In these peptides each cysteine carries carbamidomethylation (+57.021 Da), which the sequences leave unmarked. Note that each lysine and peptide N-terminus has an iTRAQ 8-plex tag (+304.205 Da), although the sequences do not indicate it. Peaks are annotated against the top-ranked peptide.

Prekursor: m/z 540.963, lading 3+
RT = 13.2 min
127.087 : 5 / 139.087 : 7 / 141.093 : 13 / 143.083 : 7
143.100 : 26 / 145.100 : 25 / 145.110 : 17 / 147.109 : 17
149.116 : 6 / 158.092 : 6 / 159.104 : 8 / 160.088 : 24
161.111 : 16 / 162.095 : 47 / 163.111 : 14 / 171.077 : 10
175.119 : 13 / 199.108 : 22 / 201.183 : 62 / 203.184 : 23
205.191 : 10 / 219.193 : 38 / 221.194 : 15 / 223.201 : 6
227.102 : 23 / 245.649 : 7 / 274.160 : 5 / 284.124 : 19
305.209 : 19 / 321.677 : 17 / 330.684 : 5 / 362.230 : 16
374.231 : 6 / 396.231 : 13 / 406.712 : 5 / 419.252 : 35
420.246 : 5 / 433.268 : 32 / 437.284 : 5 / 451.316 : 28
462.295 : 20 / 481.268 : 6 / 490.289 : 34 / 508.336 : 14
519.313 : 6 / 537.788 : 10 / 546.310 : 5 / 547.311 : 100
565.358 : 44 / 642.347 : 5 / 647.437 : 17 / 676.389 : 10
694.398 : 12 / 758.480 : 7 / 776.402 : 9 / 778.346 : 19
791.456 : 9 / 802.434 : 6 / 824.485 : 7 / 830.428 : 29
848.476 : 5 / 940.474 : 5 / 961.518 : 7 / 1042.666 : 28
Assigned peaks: 284.124 [int(GP[Oxidation]P[Oxidation])] | 305.209 [intact tag] | 362.230 [b1+] | 396.231 [y5++] | 419.252 [b2+] | 451.316 [y1+] | 462.295 [a3+] | 481.268 [y7++] | 490.289 [b3+] | 508.336 [y2+] | 519.313 [a4+] | 537.788 [y8++] | 547.311 [b4+] | 565.358 [y3+] | 642.347 [b5-H2O+] | 676.389 [y4-H2O+] | 694.398 [y4+] | 791.456 [y5+] | 802.434 [a7+] | 830.428 [b7+] | 848.476 [y6+] | 961.518 [y7+]
Best hit: GGAGP[Oxidation]P[Oxidation]GPEGGK
Est. probability: 0.90
Formula: C55[13C]14H113N19[15N]2O23; Share of listed intensity explained: 41%; Backbone bonds with an ion: 11 of 11; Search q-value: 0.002; From protein: Collagen alpha-1(III) chain (COL3A1, P02461); Precursor neutral mass: 1619.867 Da; Order taken from the database: none

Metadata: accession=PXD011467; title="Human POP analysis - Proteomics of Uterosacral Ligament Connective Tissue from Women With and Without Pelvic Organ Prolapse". The sample is from Homo sapiens. Experimental condition: material: uterosacral ligament connective tissue. Enzyme: trypsin. The instrument was Q Exactive.